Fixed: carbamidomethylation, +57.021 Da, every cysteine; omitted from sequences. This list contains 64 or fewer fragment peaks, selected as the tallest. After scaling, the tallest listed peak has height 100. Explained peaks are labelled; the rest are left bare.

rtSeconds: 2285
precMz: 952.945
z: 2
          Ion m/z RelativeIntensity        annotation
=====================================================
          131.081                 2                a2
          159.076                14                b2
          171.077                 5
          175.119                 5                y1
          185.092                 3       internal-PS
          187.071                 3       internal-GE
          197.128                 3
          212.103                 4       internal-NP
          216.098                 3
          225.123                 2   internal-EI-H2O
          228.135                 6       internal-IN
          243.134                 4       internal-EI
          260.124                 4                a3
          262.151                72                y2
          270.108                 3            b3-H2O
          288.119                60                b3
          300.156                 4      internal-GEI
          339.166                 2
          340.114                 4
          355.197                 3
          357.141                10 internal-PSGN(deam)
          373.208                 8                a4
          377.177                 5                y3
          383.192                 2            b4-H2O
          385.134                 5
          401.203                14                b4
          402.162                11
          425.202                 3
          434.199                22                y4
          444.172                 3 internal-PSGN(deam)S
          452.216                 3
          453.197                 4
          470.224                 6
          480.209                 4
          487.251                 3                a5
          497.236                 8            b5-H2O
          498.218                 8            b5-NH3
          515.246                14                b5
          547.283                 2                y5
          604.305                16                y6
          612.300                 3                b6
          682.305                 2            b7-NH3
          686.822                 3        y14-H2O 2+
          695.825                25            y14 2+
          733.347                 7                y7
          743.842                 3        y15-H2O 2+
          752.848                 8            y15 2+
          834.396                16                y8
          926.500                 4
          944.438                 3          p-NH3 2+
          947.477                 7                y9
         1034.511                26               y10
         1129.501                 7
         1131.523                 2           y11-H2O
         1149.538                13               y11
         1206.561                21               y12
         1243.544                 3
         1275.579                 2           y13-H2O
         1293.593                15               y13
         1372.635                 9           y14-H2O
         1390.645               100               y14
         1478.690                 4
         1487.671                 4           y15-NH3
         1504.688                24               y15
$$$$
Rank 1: TGEINPSGN(deam)SITEGIGN(deam)SR
Confidence: very high
Modified residues: deamidation on N9 and deamidation on N17 | Molecular formula: C76H125N23O34 | Bonds covered: 17 of 18 | Protein: cysteine synthase (cysM, P72662) | Position in protein: 217-235 | Protein's organism: Synechocystis sp. | Measured neutral mass: 1903.875 Da | Residues the ladder does not order: T1-G2

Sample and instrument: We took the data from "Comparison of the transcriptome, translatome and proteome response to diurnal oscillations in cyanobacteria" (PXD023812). The specimen is from Synechocystis sp. PCC 6803 substr. GT-I. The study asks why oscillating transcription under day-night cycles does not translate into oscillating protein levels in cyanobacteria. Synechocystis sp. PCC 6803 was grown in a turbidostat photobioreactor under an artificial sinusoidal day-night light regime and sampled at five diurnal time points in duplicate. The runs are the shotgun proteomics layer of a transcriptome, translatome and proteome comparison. Sample conditions: strain: PCC 6803 substrain GT-I; material: cells; medium: BG-11; setting: turbidostat photobioreactor, artificial day-night light regime, 7% CO2. The sample was digested using trypsin. Fragment spectra were generated by HCD and measured on Q Exactive HF.